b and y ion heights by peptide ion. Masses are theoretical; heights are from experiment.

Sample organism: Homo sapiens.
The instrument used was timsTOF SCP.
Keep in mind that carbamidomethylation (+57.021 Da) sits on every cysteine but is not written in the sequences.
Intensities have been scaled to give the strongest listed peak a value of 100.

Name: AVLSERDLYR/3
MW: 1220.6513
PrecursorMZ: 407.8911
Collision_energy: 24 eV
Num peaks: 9
338.182 7 y2
361.701 34 y5++
426.222 21 y6++
451.266 17 y3
469.738 27 y7++
526.280 100 y8++
566.293 15 y4
575.814 19 y9++
938.469 4 y7

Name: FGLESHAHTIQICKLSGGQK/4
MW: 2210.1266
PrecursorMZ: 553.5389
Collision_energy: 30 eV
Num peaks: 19
318.181 79 b3
332.193 77 y3
389.214 76 y4
439.232 80 y8++
476.246 65 y5
490.733 98 b9++
534.256 74 b5
547.275 100 b10++
589.330 92 y6
616.345 86 y11++
666.869 43 y12++
717.425 52 y7
735.398 65 y13++
742.352 11 b7
839.446 71 y15++
877.456 86 y8
882.962 74 y16++
947.484 12 y17++
990.540 12 y9

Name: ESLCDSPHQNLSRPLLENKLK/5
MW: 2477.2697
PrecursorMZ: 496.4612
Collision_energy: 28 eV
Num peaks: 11
260.197 71 y2
388.292 35 y3
429.276 96 y7++
502.335 33 y4
599.369 80 y10++
631.377 100 y5
744.461 36 y6
776.962 63 y13++
845.492 17 y14++
894.018 40 y15++
954.598 34 y8

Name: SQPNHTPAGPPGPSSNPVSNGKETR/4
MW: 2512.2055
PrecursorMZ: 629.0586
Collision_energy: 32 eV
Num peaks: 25
216.098 56 b2
276.167 42 y2
396.204 90 y7++
405.209 24 y3
445.709 49 b9++
494.236 100 b10++
494.265 21 y9++
551.286 52 y10++
564.253 49 b5
590.326 80 y5
594.802 59 y11++
638.318 66 y12++
665.300 72 b6
686.844 32 y13++
704.369 38 y6
715.355 43 y14++
763.882 30 y15++
791.401 41 y7
812.379 38 b17++
812.408 71 y16++
833.390 44 b8
840.919 37 y17++
890.411 31 b9
890.469 23 y8
987.522 61 y9

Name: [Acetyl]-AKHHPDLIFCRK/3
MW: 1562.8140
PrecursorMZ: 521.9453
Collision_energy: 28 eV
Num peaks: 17
364.677 100 b6++
379.209 76 b3
421.219 83 b7++
463.245 53 y3
477.761 82 b8++
516.268 87 b4
524.784 71 y8++
593.313 56 y9++
610.313 91 y4
613.320 40 b5
661.843 49 y10++
723.397 79 y5
725.890 66 y11++
728.347 85 b6
836.481 80 y6
841.432 47 b7
951.508 23 y7

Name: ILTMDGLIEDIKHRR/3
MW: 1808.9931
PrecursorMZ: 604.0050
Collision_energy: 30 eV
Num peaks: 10
533.809 32 y8++
590.352 35 y9++
596.374 43 y4
618.862 76 y10++
631.312 16 b6
676.376 69 y11++
741.896 27 y12++
744.396 6 b7
792.420 100 y13++
848.962 46 y14++

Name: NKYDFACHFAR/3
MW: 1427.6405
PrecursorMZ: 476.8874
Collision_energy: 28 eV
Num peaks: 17
246.156 62 y2
265.645 72 y4++
345.661 38 y5++
393.224 68 y3
406.208 56 b3
454.713 100 y7++
512.227 39 y8++
521.235 22 b4
530.283 62 y4
593.759 30 y9++
657.806 76 y10++
668.304 25 b5
690.314 20 y5
761.351 5 y6
908.420 19 y7
1023.447 27 y8
1186.510 12 y9

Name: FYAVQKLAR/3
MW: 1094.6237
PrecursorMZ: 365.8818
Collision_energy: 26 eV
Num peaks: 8
246.156 44 y2
308.200 52 y5++
359.240 100 y3
393.253 46 y7++
487.335 70 y4
615.394 61 y5
714.462 28 y6
785.499 32 y7

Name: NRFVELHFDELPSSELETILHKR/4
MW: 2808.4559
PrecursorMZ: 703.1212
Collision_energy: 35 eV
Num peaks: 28
303.214 30 y2
384.248 42 y6++
440.273 45 y3
448.741 24 b7++
448.769 33 y7++
505.311 57 y8++
517.288 25 b4
522.275 30 b8++
553.357 57 y4
569.833 14 y9++
579.788 58 b9++
644.309 25 b10++
646.331 39 b5
656.865 6 y11++
666.441 33 y5
700.852 91 b11++
705.391 46 y12++
759.415 80 b6
761.933 25 y13++
767.489 100 y6
792.894 80 b13++
826.454 25 y14++
836.410 32 b14++
896.474 26 b7
896.531 23 y7
900.931 20 b15++
957.473 43 b16++
1009.615 15 y8

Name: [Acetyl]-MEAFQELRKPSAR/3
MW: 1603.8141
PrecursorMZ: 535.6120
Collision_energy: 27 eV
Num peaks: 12
303.101 18 b2
357.722 18 y6++
374.138 26 b3
414.264 27 y7++
430.241 27 y4
478.785 40 y8++
521.206 10 b4
542.815 26 y9++
558.336 18 y5
616.349 53 y10++
651.867 61 y11++
716.389 100 y12++

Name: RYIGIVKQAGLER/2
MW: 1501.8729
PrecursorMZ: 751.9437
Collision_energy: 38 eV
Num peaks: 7
433.256 85 b3
545.304 81 y5
673.363 89 y6
702.430 100 b6
801.458 89 y7
900.526 37 y8
1070.632 91 y10

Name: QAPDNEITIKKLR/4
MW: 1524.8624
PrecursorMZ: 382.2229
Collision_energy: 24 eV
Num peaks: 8
272.700 74 y4++
288.203 54 y2
379.766 100 y6++
416.298 42 y3
436.308 80 y7++
544.393 26 y4
657.477 10 y5
758.525 30 y6

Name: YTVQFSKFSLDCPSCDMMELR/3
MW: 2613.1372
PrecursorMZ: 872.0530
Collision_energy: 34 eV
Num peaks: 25
265.118 36 b2
288.203 73 y2
364.187 24 b3
417.246 38 y3
492.245 46 b4
548.286 27 y4
569.738 100 y9++
639.314 27 b5
649.753 35 y10++
658.830 37 b11++
679.327 27 y5
707.267 33 y11++
726.346 32 b6
738.845 5 b12++
787.371 13 b13++
794.354 31 y6
910.903 30 b15++
954.384 13 y7
988.423 21 y16++
1001.509 37 b8
1041.416 29 y8
1125.986 25 y18++
1138.469 24 y9
1175.520 43 y19++
1220.520 14 b20++